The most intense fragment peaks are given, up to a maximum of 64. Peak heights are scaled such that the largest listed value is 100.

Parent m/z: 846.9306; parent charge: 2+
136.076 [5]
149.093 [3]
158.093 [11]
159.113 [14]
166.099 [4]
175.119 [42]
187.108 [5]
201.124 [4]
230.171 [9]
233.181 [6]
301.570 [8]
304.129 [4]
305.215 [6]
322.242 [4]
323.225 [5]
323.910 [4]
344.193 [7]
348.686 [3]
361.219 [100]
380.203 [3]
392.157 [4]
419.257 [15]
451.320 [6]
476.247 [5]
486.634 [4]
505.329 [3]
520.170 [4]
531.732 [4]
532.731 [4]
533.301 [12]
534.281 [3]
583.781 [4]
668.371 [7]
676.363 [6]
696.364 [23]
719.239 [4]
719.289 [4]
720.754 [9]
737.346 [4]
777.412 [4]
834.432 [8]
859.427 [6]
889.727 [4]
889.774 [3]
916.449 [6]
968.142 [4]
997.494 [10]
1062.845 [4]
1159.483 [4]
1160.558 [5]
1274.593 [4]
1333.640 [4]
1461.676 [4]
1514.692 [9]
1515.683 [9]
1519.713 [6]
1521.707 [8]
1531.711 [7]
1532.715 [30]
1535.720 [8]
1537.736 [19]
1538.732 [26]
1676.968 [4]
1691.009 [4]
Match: [TMTpro]-NNYYGTSIDSVR
P(correct): 99%
Formula: C67[13C]7H114N18[15N]2O25 | Calculated mass: 1691.8440 Da | Error: +1.6 ppm | Matched intensity: 54% | Bond coverage: 9 of 11 | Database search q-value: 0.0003 | Organism: Rattus norvegicus
Explained peaks:
* 175.119 = y1
* 361.219 = y3
* 476.247 = y4
* 676.363 = y6
* 777.412 = y7
* 834.432 = y8
* 997.494 = y9
* 1160.558 = y10
* 1274.593 = y11
* 419.257 = b1
* 533.301 = b2
* 696.364 = b3
* 859.427 = b4
* 916.449 = b5
* 158.093 = y1-NH3
* 344.193 = y3-NH3
* 380.203 = y7-H2O(2+)
* 668.371 = a3
* 159.113 = SV-CO internal
* 187.108 = SV internal
* 201.124 = SI internal
* 136.076 = immonium Y
* 305.215 = tag ion

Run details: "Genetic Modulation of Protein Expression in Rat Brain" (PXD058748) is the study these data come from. The sample was prepared from Rattus norvegicus. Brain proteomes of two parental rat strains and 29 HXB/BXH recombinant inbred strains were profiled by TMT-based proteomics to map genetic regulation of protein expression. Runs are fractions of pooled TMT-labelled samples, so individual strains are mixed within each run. Recorded for this sample: material: whole brain. Protease used: trypsin. Mass spectrometer: Orbitrap Fusion. Fragmentation method: HCD.